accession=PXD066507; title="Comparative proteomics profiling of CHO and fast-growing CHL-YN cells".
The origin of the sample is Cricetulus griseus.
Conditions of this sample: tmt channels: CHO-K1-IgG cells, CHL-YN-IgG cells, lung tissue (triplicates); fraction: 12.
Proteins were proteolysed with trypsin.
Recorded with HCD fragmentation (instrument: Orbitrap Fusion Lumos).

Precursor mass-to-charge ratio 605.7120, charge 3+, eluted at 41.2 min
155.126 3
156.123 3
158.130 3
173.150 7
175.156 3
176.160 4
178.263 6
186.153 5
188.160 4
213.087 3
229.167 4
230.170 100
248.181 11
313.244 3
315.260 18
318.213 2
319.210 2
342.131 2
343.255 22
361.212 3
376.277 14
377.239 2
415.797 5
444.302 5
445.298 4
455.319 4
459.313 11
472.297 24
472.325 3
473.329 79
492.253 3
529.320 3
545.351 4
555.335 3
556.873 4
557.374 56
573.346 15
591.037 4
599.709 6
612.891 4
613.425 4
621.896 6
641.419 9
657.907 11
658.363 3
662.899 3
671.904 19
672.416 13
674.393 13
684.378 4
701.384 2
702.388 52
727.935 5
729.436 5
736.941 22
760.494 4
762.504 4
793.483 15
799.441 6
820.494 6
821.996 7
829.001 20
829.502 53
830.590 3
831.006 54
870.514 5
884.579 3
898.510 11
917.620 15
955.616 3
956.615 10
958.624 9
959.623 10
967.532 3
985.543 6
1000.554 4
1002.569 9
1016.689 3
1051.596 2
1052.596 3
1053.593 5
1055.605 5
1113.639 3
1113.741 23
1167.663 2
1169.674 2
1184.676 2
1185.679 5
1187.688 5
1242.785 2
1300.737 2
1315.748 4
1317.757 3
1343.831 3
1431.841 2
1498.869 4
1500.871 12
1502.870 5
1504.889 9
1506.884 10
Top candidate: (+229.16)-IETEPVSK(+229.16)PK(+229.16) (prob. 99%)
PTMs: a TMT 6/10/11-plex tag on the N-terminus, a TMT 6/10/11-plex tag on K8 and a TMT 6/10/11-plex tag on K10; Mass error: +1.1 ppm; Intensity explained: 59%; Bond coverage: 9 of 9; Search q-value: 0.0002; Residues whose order the peaks leave open: none
Identified fragments: y1 = 376.277, y2 = 473.329, y3 = 830.590, y3++ = 415.797, y4 = 917.620, y4++ = 459.313, y5 = 1016.689, y6 = 1113.741, y6++ = 557.374, y7 = 1242.785, y7++ = 621.896, y8 = 1343.831, y8++ = 672.416, y9++ = 736.941, b1 = 343.255, b2 = 472.297, b3 = 573.346, b4 = 702.388, b5 = 799.441, b6 = 898.510, b7 = 985.543, b8++ = 671.904, y2-H2O = 455.319, y7-H2O++ = 612.891, y9-H2O++ = 727.935, b3-H2O = 555.335, b4-H2O = 684.378, b7-H2O = 967.532, b8-H2O++ = 662.899, a1 = 315.260, a2 = 444.302, a3 = 545.351, a4 = 674.393, a6 = 870.514, prec-H2O+++ = 599.709, internal SK(+229.16) = 445.298, internal PVSK(+229.16) = 641.419, whole tag = 230.170